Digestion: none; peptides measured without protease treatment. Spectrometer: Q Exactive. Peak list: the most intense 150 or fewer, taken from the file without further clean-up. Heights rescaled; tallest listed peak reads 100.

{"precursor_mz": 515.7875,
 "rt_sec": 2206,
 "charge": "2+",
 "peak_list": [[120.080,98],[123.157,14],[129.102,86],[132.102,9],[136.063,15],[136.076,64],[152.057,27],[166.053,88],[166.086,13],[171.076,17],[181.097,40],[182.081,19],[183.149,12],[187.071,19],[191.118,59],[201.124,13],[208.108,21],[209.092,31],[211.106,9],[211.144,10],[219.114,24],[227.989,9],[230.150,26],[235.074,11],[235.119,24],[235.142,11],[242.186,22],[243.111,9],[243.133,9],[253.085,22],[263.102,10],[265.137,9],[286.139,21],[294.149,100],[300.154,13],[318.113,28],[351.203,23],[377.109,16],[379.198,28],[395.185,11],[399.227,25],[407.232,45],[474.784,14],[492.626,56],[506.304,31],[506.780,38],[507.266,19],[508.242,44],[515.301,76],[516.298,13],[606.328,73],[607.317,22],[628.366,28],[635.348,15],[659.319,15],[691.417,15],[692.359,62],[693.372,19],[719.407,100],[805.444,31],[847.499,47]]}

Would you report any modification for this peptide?
Yep: oxidation on M9.

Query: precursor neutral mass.
From (m/z − 1.00728) × 2 we get 1029.560 Da.

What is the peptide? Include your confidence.
QPLGEVIKM(+15.99)
How sure: 0.99

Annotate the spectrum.
294.149	y2
719.407	b7-H2O
166.053	y1
606.328	b6-H2O
692.359	y6
847.499	b8-H2O
407.232	y3
508.242	b5-NH3
506.780	parent-H2O^2
506.304	y4
805.444	y7
209.092	b2-NH3
379.198	b4-NH3
628.366	y6-CH4SO
230.150	y2-CH4SO
399.227	internal LGEV
607.317	b6-NH3
242.186	internal IK
208.108	b2-H2O
286.139	internal GEV
507.266	parent-NH3^2
187.071	internal GE
635.348	y5
300.154	internal LGE
183.149	internal PL-CO
211.144	internal PL

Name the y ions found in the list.
y1, y2, y3, y4, y5, y6 and y7.

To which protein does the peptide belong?
GRB10-interacting GYF protein 1 (GIGYF1, O75420), residues 519 to 527.